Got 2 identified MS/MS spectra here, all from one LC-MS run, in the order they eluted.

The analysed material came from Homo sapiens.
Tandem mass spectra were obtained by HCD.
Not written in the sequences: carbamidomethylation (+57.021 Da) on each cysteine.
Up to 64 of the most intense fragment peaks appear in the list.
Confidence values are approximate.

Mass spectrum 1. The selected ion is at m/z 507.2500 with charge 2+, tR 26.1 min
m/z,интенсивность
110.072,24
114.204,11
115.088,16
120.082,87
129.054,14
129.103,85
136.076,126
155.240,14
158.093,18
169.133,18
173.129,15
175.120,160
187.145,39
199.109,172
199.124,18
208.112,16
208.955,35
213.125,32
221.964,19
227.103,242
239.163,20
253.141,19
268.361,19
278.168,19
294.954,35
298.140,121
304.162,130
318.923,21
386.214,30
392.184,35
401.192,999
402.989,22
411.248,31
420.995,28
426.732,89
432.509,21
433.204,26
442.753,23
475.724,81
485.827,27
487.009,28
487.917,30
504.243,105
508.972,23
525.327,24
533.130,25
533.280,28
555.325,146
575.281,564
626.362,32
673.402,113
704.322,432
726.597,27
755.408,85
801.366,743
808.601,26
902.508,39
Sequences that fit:
1. [+42.0106]-AVPEAAEER 0.99
Cleavages seen: 7 of 8; Taxon: Homo sapiens; Neutral mass: 1012.485 Da
Peak identities:
m/z 158.09: y1-NH3
m/z 175.12: y1
m/z 199.11: PE-CO internal
m/z 213.13: b2
m/z 227.10: PE internal
m/z 298.14: PEA internal
m/z 304.16: y2
m/z 392.18: y7-H2O^2
m/z 401.19: y7^2
m/z 433.20: y3
m/z 504.24: y4
m/z 575.28: y5
m/z 704.32: y6
m/z 801.37: y7

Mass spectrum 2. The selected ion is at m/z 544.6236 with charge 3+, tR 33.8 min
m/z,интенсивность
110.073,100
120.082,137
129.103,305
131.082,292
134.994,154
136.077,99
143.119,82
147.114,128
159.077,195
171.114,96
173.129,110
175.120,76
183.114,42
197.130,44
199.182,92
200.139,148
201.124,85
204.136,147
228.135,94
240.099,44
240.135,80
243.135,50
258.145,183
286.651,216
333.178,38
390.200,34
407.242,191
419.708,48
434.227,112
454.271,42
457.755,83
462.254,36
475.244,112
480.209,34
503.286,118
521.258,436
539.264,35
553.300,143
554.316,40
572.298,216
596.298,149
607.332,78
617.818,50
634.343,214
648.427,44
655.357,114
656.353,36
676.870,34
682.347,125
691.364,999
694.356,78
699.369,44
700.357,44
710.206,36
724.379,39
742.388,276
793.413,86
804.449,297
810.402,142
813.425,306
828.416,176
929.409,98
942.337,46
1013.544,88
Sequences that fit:
1. Q[+0.9840]KELAEQLGLSTGEK 0.90
2. QKELAEQ[+0.9840]LGLSTGEK 0.05
Positional isomers that this scan does not fully resolve.
Cleavages seen: 9 of 14; Taxon: Homo sapiens; Neutral mass: 1630.849 Da
Peak identities under the best match:
m/z 129.10: y1-H2O
m/z 147.11: y1
m/z 240.14: b2-H2O
m/z 258.15: b2
m/z 333.18: y3
m/z 434.23: y4
m/z 457.76: y9-H2O^2
m/z 521.26: y5
m/z 553.30: b5-H2O
m/z 634.34: y6
m/z 682.35: b6-H2O
m/z 691.36: y7
m/z 700.36: b6
m/z 804.45: y8
m/z 810.40: b7-H2O
m/z 828.42: b7